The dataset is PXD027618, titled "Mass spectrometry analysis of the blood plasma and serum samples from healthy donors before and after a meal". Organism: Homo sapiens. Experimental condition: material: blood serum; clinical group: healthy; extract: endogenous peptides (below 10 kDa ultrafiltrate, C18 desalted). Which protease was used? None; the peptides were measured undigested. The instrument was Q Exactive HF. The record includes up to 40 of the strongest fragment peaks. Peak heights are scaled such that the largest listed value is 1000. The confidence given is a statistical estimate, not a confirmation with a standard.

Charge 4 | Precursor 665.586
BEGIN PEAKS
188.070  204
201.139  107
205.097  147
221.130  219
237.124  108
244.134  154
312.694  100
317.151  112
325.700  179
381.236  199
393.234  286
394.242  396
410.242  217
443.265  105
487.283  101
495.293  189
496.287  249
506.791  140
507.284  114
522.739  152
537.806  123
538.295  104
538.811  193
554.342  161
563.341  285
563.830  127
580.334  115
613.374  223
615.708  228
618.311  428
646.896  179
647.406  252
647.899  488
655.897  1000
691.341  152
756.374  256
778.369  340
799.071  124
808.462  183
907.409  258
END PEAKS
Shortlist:
- YTKSVIDLRPEDVVHESGSLGDRS (fairly high)
Modifications: none
Formula: C113H183N33O41
Monoisotopic mass: 2658.3249 Da
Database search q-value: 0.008
Protein: Synaptotagmin-like protein 4 (SYTL4, Q96C24)
Position in protein: 271-294
Explained peaks: 237.124 = a2; 496.287 = internal LRPE; 522.739 = y10^2+; 538.811 = b9^2+; 618.311 = y17^3+; 691.341 = y7; 756.374 = y21^3+; 778.369 = y8; 799.071 = y22^3+; 907.409 = y9